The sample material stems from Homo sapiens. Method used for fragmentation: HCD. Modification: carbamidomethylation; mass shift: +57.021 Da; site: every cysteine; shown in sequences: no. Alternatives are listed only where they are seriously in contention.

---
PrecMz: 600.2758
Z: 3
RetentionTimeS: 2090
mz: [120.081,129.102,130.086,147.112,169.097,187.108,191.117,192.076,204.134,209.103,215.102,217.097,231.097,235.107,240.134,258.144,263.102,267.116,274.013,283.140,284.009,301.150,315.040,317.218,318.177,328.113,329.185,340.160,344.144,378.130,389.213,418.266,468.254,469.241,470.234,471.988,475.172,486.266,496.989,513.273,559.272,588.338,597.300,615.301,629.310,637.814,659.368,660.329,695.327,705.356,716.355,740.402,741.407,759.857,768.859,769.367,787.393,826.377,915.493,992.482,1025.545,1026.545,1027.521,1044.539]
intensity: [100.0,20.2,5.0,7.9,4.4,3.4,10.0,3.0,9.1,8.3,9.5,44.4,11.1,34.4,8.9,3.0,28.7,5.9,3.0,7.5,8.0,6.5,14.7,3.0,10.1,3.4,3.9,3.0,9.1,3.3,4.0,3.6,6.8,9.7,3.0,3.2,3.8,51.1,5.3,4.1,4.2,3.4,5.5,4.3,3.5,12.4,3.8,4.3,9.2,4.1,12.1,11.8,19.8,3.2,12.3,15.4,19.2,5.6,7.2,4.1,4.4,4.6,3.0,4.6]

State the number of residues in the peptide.
16 residues in total.

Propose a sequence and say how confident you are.
FDFDTEEKATEPANGK
Confidence: confident

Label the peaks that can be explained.
imm(F): 120.081
y1-18: 129.102
y1-17: 130.086
y1: 147.112
int PA: 169.097
y2-17: 187.108
y2: 204.134
int TE: 231.097
a2: 235.107
int EK-18: 240.134
int EK: 258.144
b2: 263.102
int PAN: 283.140
y3-17: 301.150
y3: 318.177
int PANG: 340.160
int DFD: 378.130
y4: 389.213
y5-17: 469.241
y5: 486.266
y6-18: 597.300
y12(2+): 637.814
y13(2+): 695.327
y7: 716.355
y14-18(2+): 759.857
y14(2+): 768.859
y14(2+) iso1: 769.367
y8: 787.393
y15(2+): 826.377
y9: 915.493
y10: 1044.539

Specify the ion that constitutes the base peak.
At m/z 120.081: imm(F), corresponding to the immonium ion of phenylalanine.

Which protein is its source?
Putative ankyrin repeat domain-containing protein 26-like protein (ANKRD26P1, Q6NSI1), residues 285 to 300.